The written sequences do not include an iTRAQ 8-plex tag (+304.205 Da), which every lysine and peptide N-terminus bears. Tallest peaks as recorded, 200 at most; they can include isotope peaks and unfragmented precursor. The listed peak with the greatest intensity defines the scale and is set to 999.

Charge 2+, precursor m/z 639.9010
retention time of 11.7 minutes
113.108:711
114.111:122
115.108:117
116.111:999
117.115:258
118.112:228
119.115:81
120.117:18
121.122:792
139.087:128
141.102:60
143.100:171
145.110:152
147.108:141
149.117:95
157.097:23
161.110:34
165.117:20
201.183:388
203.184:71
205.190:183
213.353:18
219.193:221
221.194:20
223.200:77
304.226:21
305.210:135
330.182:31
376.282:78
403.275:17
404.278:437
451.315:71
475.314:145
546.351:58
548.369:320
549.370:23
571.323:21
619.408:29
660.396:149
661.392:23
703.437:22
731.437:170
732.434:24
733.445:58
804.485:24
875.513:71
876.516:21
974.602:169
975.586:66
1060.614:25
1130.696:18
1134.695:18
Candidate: VAANAPK [near certain]
Modified residues: only the fixed ones | Molecular formula: C43[13C]14H99N15[15N]2O15 | Precursor mass error: -3.3 ppm | Intensity explained: 70% | Cleavages seen: 6 of 6 | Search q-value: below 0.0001 | Precursor neutral mass: 1277.787 Da | Residues whose order the peaks leave open: none
Peak labels:
* 113.108 = reporter
* 114.111 = reporter
* 115.108 = reporter
* 116.111 = reporter
* 117.115 = reporter
* 118.112 = reporter
* 119.115 = reporter
* 120.117 = reporter
* 121.122 = reporter
* 305.210 = intact tag
* 376.282 = a(1)
* 404.278 = b(1)
* 451.315 = y(1)
* 475.314 = b(2)
* 546.351 = b(3)
* 548.369 = y(2)
* 549.370 = y(2) isotope
* 619.408 = y(3)
* 660.396 = b(4)
* 703.437 = a(5)
* 731.437 = b(5)
* 732.434 = b(5) isotope
* 733.445 = y(4)
* 804.485 = y(5)
* 875.513 = y(6)
* 876.516 = y(6) isotope

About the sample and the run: The sample derives from Acanthochromis polyacanthus. Sample conditions: material: whole brain; time: juvenile, 5 weeks old; extract: protein, tryptic peptides, SCX fractionated; mixed channels: control and elevated CO2 (short-term, long-term, inter-generational) for sensitive and tolerant parental phenotypes. The digestion used trypsin. Spectra were acquired on Q Exactive HF.